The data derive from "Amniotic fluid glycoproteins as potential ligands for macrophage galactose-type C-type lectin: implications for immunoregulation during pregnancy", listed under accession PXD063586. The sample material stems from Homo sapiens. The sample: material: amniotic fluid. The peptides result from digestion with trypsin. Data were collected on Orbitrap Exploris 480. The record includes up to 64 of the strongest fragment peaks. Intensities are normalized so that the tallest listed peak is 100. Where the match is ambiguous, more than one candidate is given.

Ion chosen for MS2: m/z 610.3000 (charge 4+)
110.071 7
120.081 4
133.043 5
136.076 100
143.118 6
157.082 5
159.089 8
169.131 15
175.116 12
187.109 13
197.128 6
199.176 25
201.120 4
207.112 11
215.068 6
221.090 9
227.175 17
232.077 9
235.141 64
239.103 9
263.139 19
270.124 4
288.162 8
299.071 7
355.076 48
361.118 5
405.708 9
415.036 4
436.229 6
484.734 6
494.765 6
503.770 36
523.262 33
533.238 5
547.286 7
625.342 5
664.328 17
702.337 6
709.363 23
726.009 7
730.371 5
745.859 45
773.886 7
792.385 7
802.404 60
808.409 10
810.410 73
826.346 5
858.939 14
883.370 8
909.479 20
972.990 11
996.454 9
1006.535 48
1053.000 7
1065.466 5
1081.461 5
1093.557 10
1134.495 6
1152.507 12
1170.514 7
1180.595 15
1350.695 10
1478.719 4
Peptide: VYAC[Carbamidomethyl]EVTHQGLSSPVTK[Carboxymethyl]SFNR (75%)
Precursor neutral mass: 2437.171 Da
Matched peaks:
175.116  y1
436.229  y3
523.262  y4
709.363  y5
810.410  y6
405.708  y6^2+
909.479  y7
1006.535  y8
503.770  y8^2+
1093.557  y9
547.286  y9^2+
1180.595  y10
1350.695  y12
808.409  y14^2+
858.939  y15^2+
972.990  y17^2+
1053.000  y18^2+
702.337  y18^3+
726.009  y19^3+
263.139  b2
792.385  y6-H2O
494.765  y8-H2O^2+
235.141  a2
197.128  internal PV
361.118  internal AC[Carbamidomethyl]E
110.071  imm(H)
120.081  imm(F)
133.043  imm(C(cam))
136.076  imm(Y)